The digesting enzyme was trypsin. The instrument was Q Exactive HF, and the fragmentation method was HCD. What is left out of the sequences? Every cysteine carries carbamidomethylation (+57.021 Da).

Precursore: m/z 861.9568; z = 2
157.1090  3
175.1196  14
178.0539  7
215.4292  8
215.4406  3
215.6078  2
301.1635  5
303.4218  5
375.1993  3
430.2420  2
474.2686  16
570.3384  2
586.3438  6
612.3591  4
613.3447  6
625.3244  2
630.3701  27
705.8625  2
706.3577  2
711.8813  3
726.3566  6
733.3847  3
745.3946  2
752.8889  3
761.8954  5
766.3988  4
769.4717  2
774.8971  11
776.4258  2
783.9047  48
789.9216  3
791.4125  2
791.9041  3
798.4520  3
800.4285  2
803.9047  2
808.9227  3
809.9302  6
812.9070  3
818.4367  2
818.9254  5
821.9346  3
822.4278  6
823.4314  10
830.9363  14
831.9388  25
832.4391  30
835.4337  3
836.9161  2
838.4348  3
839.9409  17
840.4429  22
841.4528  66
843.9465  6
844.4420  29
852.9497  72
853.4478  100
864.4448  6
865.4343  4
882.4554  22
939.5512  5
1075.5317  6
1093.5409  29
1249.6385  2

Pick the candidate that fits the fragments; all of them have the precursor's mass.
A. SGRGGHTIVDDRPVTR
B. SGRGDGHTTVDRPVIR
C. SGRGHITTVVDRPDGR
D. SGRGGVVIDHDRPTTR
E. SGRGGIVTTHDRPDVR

Answer D: SGRGGVVIDHDRPTTR. Tally of matched b and y ions: 7 for A, 6 for B, 6 for C, 15 for D and 6 for E.

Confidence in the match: firm
Fragment assignments: {"175.1196": "y1", "474.2686": "y4", "630.3701": "y5", "745.3946": "y6", "882.4554": "y7", "711.8813": "y13++", "789.9216": "y14++", "818.4367": "y15++", "301.1635": "b3", "613.3447": "b7", "841.4528": "b9", "1093.5409": "b11", "1249.6385": "b12", "625.3244": "b12++", "774.8971": "b15++", "157.1090": "y1-H2O", "612.3591": "y5-H2O", "864.4448": "y7-H2O", "865.4343": "y7-NH3", "809.9302": "y15-NH3++", "823.4314": "b9-H2O", "1075.5317": "b11-H2O", "852.9497": "prec-H2O++", "853.4478": "prec-NH3++"}